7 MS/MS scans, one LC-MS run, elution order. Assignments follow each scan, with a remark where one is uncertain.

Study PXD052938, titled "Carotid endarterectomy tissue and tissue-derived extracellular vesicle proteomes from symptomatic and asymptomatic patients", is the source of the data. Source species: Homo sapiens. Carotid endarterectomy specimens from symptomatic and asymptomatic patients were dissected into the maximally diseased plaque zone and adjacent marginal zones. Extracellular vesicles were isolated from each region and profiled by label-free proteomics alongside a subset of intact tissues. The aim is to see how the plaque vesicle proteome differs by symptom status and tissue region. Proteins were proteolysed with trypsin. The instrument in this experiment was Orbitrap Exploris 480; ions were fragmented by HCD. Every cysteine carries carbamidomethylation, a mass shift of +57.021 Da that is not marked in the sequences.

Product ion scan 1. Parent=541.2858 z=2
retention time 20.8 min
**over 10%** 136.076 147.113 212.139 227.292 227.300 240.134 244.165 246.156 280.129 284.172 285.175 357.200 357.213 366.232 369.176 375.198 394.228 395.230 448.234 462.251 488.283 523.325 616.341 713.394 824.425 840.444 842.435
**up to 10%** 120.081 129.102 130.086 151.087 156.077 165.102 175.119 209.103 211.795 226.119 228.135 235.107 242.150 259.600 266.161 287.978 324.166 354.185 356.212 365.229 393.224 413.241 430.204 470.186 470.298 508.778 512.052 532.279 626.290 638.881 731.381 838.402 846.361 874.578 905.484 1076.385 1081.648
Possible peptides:
- [Gln->pyro-Glu]-QKEHKETAK [98%]
Theoretical neutral mass: 1080.5564 Da
Error: +0.6 ppm
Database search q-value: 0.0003
Peaks accounted for:
| m/z | ion |
|---|---|
| 129.102 | y1-H2O |
| 130.086 | y1-NH3 |
| 147.113 | y1 |
| 212.139 | a2 |
| 240.134 | b2 |
| 357.200 | y6++ |
| 369.176 | b3 |
| 532.279 | prec-H2O++ |
| 713.394 | y6 |
| 824.425 | y7-H2O |
| 842.435 | y7 |

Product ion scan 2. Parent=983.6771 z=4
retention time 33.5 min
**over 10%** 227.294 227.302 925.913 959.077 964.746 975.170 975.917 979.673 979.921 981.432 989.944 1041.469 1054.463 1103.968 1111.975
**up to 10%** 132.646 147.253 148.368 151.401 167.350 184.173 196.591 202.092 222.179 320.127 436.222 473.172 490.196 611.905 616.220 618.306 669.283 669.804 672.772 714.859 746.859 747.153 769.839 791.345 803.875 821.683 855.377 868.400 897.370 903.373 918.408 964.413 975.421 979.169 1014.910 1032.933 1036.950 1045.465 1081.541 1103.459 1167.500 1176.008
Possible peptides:
- TAM[Oxidation]STPHVAEPAENEQDEQDENGAEASADLRADAM[Oxidation]AK [90%]
Theoretical neutral mass: 3930.6756 Da
Error: +0.9 ppm
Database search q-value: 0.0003
Peaks accounted for:
| m/z | ion |
|---|---|
| 320.127 | b3 |
| 436.222 | y4 |
| 490.196 | b5-H2O |
| 618.306 | y12++ |
| 669.283 | int PAENEQ |
| 669.804 | b13++ |
| 714.859 | y15-CH4SO++ |
| 746.859 | y15++ |
| 791.345 | b15++ |
| 803.875 | y16++ |
| 855.377 | b16++ |
| 868.400 | y17++ |
| 925.913 | y18++ |
| 964.413 | y27+++ |
| 964.746 | y27+++ 13C |
| 979.169 | prec-H2O++++ |
| 981.432 | y19-NH3++ |
| 989.944 | y19++ |
| 1032.933 | b19-NH3++ |
| 1041.469 | b10 |
| 1045.465 | y20-H2O++ |
| 1054.463 | y20++ |
| 1103.459 | y21-NH3++ |
| 1103.968 | y21-NH3++ 13C |
| 1111.975 | y21++ |
| 1167.500 | y22-NH3++ |
| 1176.008 | y22++ |

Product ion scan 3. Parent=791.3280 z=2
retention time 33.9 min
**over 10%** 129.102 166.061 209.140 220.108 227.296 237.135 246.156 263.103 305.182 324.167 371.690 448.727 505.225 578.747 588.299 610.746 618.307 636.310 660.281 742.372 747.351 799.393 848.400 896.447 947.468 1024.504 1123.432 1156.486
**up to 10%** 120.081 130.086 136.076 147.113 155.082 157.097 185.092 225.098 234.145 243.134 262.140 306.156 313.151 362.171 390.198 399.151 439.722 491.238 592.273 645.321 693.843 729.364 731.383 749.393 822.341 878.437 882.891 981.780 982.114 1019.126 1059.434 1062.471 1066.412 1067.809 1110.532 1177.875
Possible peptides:
- FDVPGDENAEM[Oxidation]DAR [90%]
Theoretical neutral mass: 1580.6413 Da
Error: +0.1 ppm
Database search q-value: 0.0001
Peaks accounted for:
| m/z | ion |
|---|---|
| 120.081 | imm. F |
| 246.156 | y2 |
| 263.103 | b2 |
| 362.171 | b3 |
| 399.151 | int PGDE |
| 578.747 | y11-CH4SO++ |
| 610.746 | y11++ |
| 660.281 | y12++ |
| 822.341 | y7 |
| 1059.434 | y10-CH4SO |
| 1066.412 | y9 |
| 1123.432 | y10 |
| 1156.486 | y11-CH4SO |

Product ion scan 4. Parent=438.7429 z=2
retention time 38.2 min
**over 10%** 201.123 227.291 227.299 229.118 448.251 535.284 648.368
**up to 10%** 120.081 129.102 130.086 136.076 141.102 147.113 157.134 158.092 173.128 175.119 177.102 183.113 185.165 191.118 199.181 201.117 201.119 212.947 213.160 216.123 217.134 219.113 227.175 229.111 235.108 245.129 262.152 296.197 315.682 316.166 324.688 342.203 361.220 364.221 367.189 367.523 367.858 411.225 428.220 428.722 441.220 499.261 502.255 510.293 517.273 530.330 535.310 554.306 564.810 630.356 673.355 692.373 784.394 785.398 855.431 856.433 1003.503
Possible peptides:
- DLLSSVSR [99%]
Theoretical neutral mass: 875.4712 Da
Error: +0.0 ppm
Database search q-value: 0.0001
Peaks accounted for:
| m/z | ion |
|---|---|
| 158.092 | y1-NH3 |
| 175.119 | y1 |
| 199.181 | int LL-CO |
| 201.123 | a2 |
| 227.175 | int LL |
| 229.118 | b2 |
| 262.152 | y2 |
| 315.682 | y6-H2O++ |
| 324.688 | y6++ |
| 342.203 | b3 |
| 361.220 | y3 |
| 411.225 | b4-H2O |
| 448.251 | y4 |
| 517.273 | y5-H2O |
| 535.284 | y5 |
| 630.356 | y6-H2O |
| 648.368 | y6 |
Apparently also in the isolation window: LVPFATELHER, 3+, precursor 437.91. Ions: b2 213.160, y3 441.220, y4 554.306, y6 784.394, y7 855.431

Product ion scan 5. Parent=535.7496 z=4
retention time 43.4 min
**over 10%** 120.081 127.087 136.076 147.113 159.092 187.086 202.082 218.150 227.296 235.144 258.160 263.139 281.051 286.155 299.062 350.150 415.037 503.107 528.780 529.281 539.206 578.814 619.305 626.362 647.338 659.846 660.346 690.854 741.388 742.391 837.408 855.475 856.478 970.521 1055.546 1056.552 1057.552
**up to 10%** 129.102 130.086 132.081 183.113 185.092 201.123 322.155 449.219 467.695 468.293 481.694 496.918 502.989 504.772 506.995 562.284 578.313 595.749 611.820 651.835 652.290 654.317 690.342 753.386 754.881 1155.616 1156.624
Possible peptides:
- DPDDHTVCHLLFANQTEK [90%]
Theoretical neutral mass: 2138.9691 Da
Error: +0.1 ppm
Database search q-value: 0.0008
Peaks accounted for:
| m/z | ion |
|---|---|
| 120.081 | imm. F |
| 129.102 | y1-H2O |
| 130.086 | y1-NH3 |
| 147.113 | y1 |
| 185.092 | a2 |
| 506.995 | y17++++ |
| 539.206 | b9++ |
| 595.749 | b10++ |
| 619.305 | y5 |
| 652.290 | b11++ |
| 690.342 | y6 |
| 837.408 | y7 |
Apparently also in the isolation window: VWYVSNIDGTHIAK, 3+, precursor 534.95. Ions: y2 218.150, b2 286.155, b3 449.219, y4 468.293, y6 626.362, y7 741.388, y10 1055.546

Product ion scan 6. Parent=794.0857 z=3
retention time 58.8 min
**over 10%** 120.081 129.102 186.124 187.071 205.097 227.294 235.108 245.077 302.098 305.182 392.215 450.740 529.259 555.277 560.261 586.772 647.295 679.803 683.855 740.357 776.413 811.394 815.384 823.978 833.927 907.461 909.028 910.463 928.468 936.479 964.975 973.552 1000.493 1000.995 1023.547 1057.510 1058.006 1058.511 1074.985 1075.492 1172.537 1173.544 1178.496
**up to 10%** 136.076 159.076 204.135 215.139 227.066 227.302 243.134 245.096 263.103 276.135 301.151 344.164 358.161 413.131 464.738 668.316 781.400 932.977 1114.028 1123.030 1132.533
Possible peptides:
- EASM[Oxidation]EGIVTIVGLKPETTYAVR [60%]
Peaks accounted for:
| m/z | ion |
|---|---|
| 136.076 | imm. Y |
| 823.978 | y15++ |
| 909.028 | y17++ |
| 928.468 | b18-NH3++ |
| 936.479 | y8 |
| 973.552 | y18++ |
Apparently also in the isolation window: FGAFHSPALEDADFDGKPM[Oxidation]VLVAGQYSTGK, 4+, precursor 793.63. Ions: y2 204.135, b2 205.097, b3 276.135, y3 305.182, y4 392.215, y5 555.277, b5 560.261, b6 647.295, y7 740.357, y8 811.394, b8 815.384, y9 910.463, y10 1023.547, b10 1057.510, b11 1172.537

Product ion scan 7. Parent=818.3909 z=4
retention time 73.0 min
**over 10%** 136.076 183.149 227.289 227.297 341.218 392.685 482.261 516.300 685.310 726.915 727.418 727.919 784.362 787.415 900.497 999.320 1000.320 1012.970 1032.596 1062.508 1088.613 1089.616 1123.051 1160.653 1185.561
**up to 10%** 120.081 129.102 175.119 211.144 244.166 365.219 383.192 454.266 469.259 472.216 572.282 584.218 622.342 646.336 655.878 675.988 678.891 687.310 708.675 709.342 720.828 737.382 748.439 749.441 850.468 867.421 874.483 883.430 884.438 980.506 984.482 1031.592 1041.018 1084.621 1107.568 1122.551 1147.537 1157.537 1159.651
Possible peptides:
- VPDGLPSALEQLYM[Oxidation]EHNNVYTVPDSYFR [90%]
Theoretical neutral mass: 3269.5339 Da
Error: +0.2 ppm
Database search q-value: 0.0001
Peaks accounted for:
| m/z | ion |
|---|---|
| 120.081 | imm. F |
| 136.076 | imm. Y |
| 175.119 | y1 |
| 383.192 | int PDGL |
| 392.685 | y6++ |
| 454.266 | a5 |
| 482.261 | b5 |
| 572.282 | y4 |
| 687.310 | y5 |
| 737.382 | b8 |
| 784.362 | y6 |
| 850.468 | b9 |
| 883.430 | y7 |
| 984.482 | y8 |
| 1012.970 | b18++ |
| 1062.508 | b19++ |
| 1107.568 | b11 |
| 1147.537 | y9 |
| 1185.561 | b21-H2O++ |